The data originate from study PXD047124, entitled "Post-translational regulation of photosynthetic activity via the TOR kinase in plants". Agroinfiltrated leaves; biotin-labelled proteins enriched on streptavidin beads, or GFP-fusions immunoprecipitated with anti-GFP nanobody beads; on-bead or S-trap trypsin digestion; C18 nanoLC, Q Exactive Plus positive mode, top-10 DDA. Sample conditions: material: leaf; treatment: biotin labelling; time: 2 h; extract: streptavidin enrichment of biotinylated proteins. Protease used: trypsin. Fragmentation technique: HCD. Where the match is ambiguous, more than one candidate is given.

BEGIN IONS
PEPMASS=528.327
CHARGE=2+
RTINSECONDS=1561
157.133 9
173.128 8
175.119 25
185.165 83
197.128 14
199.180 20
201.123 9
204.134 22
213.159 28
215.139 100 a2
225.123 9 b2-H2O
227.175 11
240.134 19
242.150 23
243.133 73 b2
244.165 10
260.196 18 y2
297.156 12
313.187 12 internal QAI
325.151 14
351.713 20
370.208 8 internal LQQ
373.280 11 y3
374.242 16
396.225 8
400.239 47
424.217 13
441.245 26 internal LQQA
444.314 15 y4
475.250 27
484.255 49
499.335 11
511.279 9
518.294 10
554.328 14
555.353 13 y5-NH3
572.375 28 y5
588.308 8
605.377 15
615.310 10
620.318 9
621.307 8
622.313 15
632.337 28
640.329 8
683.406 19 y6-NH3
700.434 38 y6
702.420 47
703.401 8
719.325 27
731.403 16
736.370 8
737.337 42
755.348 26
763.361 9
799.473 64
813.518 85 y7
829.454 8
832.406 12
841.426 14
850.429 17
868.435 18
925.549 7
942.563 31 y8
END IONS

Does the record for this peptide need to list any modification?
None.

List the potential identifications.
LELQQAIIK
Match confidence: 99%